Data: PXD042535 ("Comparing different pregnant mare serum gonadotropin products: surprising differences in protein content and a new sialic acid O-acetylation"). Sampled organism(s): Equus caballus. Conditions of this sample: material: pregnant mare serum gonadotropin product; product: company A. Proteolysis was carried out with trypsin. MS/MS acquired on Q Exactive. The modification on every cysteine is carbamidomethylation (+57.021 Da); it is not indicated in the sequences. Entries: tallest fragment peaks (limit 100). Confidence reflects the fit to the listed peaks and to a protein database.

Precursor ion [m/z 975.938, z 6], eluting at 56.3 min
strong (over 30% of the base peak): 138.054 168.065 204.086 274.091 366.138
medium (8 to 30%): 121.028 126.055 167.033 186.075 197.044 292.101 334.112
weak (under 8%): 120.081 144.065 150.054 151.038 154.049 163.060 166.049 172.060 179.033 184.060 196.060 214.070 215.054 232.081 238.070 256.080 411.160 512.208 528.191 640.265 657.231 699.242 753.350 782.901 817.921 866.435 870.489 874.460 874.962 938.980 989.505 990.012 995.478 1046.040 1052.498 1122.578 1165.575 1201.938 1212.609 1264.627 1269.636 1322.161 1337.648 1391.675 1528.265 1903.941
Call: GDTHTQILEGLSFN(HexNAc5Hex4NeuAc2)LTELAEAQIHDGFQHLLR as its M+1 isotope, 90%
Modifications: an N-glycan of composition HexNAc5Hex4NeuAc2 on N14 | Chemical formula: C245H386N52O112 | Monoisotopic mass: 5848.6108 Da | Neutral mass: 5849.584 Da (M+1 peak)
Ions assigned: immonium F at 120.081, HexNAc fragment oxonium at 138.054, HexNAc fragment oxonium at 144.065, HexNAc-2H2O oxonium at 168.065, HexNAc-H2O oxonium at 186.075, HexNAc oxonium at 204.086, NeuAc-H2O oxonium at 274.091, NeuAc oxonium at 292.101, HexHexNAc oxonium at 366.138, b4 at 411.160, b5 at 512.208, Hex2HexNAc oxonium at 528.191, b6 at 640.265, HexHexNAcNeuAc oxonium at 657.231, b7 at 753.350, y14^2+ at 817.921, b8 at 866.435, y7 at 870.489, y15^2+ at 874.460, y15^2+ M+1 at 874.962, y16^2+ at 938.980, y17^2+ at 989.505, y17^2+ M+1 at 990.012, b9 at 995.478, y18^2+ at 1046.040, b10 at 1052.498, y9 at 1122.578, b11 at 1165.575, Y0^3+ at 1201.938, Y1^3+ at 1269.636, Y1^2+ at 1903.941